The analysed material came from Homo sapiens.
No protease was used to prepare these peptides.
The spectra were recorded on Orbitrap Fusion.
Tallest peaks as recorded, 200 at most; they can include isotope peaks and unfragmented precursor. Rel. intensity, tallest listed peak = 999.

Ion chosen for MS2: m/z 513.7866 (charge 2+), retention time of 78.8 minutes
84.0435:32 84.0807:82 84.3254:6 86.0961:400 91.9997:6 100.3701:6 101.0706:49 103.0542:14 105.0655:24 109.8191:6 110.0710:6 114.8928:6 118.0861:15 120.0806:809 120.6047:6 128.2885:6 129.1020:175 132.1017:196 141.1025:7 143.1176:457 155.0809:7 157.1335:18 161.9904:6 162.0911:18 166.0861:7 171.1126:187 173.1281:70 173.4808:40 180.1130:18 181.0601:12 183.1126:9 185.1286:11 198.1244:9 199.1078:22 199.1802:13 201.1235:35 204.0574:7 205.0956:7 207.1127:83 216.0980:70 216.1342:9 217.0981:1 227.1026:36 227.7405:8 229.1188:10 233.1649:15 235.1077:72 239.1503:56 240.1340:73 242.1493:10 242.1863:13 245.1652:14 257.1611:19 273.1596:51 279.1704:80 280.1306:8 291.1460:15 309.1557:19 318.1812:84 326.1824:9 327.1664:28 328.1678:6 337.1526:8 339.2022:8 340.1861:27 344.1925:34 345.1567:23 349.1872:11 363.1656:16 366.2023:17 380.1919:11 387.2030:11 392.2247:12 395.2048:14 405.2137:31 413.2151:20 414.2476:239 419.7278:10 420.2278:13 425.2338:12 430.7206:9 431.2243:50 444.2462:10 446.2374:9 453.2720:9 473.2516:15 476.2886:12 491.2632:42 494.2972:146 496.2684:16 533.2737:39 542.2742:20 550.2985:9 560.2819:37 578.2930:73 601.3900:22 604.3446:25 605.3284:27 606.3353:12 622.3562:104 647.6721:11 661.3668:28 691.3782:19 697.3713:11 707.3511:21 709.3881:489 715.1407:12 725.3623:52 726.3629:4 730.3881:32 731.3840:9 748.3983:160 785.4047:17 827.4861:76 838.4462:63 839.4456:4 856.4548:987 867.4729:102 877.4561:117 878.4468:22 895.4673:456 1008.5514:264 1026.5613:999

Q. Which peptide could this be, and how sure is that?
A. GLFSQKSFL (very strong)

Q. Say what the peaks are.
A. 84.0435 -> Q-NH3 immonium | 84.0807 -> K-NH3 immonium | 86.0961 -> L/I immonium | 101.0706 -> Q immonium | 120.0806 -> F immonium | 132.1017 -> y1 | 143.1176 -> a2 | 171.1126 -> b2 | 198.1244 -> KS-H2O internal | 207.1127 -> FS-CO internal | 216.0980 -> SQ internal | 216.1342 -> KS internal | 217.0981 -> FS-H2O internal | 235.1077 -> FS internal | 257.1611 -> QK internal | 279.1704 -> y2 | 318.1812 -> b3 | 326.1824 -> SQK-H2O internal | 344.1925 -> SQK internal | 345.1567 -> FSQ-H2O internal | 363.1656 -> FSQ internal | 366.2023 -> y3 | 387.2030 -> b4-H2O | 405.2137 -> b4 | 419.7278 -> y7-H2O^2+ | 431.2243 -> SQKS internal | 476.2886 -> y4-H2O | 491.2632 -> FSQK internal | 494.2972 -> y4 | 533.2737 -> b5 | 604.3446 -> y5-H2O | 605.3284 -> y5-NH3 | 606.3353 -> y5-NH3 isotope | 622.3562 -> y5 | 661.3668 -> b6 | 691.3782 -> y6-H2O | 709.3881 -> y6 | 730.3881 -> b7-H2O | 748.3983 -> b7 | 838.4462 -> y7-H2O | 839.4456 -> y7-H2O isotope | 856.4548 -> y7 | 867.4729 -> a8 | 877.4561 -> b8-H2O | 878.4468 -> b8-NH3 | 895.4673 -> b8 | 1026.5613 -> precursor

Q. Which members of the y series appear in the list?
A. y1, y2, y3, y4, y5, y6 and y7.

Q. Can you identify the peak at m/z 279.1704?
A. m/z 279.1704 represents y2, namely the last 2 residues (FL), charge 1+.

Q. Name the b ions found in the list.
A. b2, b3, b4, b5, b6, b7 and b8.